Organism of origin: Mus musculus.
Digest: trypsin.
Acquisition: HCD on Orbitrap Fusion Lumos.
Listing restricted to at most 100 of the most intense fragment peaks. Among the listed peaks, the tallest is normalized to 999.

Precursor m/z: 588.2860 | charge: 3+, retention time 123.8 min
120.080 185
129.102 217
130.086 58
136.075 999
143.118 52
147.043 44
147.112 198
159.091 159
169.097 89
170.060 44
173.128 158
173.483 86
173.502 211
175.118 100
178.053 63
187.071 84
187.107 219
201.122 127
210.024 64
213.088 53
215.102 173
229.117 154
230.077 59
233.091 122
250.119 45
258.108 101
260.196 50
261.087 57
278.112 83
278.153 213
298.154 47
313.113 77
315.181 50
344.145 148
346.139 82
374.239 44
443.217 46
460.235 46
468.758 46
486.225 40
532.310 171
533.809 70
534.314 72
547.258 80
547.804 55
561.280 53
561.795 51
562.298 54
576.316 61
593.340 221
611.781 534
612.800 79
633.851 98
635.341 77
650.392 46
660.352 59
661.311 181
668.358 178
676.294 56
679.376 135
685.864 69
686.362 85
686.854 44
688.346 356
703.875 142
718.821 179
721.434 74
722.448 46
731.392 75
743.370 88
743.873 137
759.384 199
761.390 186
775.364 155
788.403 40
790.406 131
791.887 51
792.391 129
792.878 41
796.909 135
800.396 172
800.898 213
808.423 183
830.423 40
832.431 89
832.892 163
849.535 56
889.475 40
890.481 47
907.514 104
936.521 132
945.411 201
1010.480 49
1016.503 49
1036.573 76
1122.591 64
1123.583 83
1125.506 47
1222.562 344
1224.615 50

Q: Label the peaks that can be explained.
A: 120.08 is imm F; 129.10 is y_1-H2O; 130.09 is y_1-NH3; 136.08 is imm Y; 147.11 is y_1; 159.09 is imm W; 250.12 is a_2; 260.20 is y_2; 261.09 is b_2-NH3; 278.11 is b_2; 374.24 is y_3; 468.76 is y_8++; 532.31 is y_5; 561.80 is y_9++; 562.30 is y_9++ 13C; 635.34 is y_10++; 679.38 is y_6; 685.86 is y_11++; 686.36 is y_11++ 13C; 743.37 is y_12++; 743.87 is y_12++ 13C; 790.41 is y_7-H2O; 791.89 is y_13-NH3++; 800.40 is y_13++; 800.90 is y_13++ 13C; 808.42 is y_7; 936.52 is y_8; 1122.59 is y_9

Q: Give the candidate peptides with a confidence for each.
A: {"YNDTFWKEFGTNIK": "99%"}

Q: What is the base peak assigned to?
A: m/z 136.075 is imm Y: the immonium ion of tyrosine.